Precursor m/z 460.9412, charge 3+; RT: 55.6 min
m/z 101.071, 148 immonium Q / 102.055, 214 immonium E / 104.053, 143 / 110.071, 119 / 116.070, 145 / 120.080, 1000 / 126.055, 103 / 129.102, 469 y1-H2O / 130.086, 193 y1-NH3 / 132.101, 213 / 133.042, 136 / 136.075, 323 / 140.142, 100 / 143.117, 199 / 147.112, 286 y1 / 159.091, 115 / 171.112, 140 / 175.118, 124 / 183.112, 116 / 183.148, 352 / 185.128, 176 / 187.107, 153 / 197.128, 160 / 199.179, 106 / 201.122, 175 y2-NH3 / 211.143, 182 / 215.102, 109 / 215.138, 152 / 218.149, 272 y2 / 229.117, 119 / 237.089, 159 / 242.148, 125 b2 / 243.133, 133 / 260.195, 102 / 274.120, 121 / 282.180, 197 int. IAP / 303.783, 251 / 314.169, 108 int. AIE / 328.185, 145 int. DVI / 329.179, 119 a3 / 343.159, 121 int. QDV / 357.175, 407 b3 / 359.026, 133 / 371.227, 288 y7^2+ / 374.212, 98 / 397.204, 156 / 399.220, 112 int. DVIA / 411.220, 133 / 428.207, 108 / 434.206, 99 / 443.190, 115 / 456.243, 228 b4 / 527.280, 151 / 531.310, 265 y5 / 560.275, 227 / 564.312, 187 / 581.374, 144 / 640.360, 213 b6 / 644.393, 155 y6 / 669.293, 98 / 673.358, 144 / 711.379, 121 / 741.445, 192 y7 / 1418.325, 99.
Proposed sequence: IQDVIAPLAIEAK
Confidence: almost certain
Mods: none; Precursor error: -0.5 ppm; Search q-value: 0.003; Source protein: Vinculin (LOC116293823, A0A6P8HPZ5); Location: 680-692; Measured neutral mass: 1379.802 Da; Peptide ends: one end was not made by the enzyme; Residues the ladder does not order: I1-Q2, I5-A6, A9-E11

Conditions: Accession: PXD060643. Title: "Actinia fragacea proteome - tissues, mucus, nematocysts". Taxonomy: Actinia fragacea. Sample conditions: extract: SDT buffer protein extract, trypsin digest. Peptides were generated by digestion with trypsin. Mass spectrometer: Q Exactive HF. Fragmentation method: HCD.